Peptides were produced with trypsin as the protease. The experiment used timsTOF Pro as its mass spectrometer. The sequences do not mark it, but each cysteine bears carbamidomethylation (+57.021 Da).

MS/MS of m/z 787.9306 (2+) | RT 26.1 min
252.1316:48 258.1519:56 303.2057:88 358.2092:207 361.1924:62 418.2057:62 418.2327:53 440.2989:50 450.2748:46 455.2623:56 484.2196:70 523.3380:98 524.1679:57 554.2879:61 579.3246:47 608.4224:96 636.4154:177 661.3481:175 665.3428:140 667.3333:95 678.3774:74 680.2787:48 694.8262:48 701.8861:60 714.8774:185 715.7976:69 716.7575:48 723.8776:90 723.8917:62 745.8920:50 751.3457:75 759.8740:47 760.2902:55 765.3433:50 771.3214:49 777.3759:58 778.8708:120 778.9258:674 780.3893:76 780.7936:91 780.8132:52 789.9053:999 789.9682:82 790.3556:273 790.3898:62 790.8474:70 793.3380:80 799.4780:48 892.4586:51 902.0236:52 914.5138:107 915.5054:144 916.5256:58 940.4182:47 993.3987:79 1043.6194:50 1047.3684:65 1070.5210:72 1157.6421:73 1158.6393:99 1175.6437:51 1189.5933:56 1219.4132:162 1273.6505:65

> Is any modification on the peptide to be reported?
Yes, it is modified: deamidation on N11.

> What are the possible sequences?
RGPVIIYDKDN(+0.98)GVK, 98%

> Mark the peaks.
precursor-H2O++	778.9258
b13++	714.8774
b6	636.4154
y6	661.3481
b12++	665.3428
b8	914.5138
b10 isotope	1158.6393
b5	523.3380
y3	303.2057
b10	1157.6421
y4	418.2327
b7	799.4780
b10++	579.3246

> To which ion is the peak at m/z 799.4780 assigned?
The ion b7 gives the peak at m/z 799.4780; it corresponds to the first 7 residues (RGPVIIY), charge 1+.

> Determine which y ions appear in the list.
y3, y4 and y6.

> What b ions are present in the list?
b5, b6, b7, b8, b10, b12 and b13.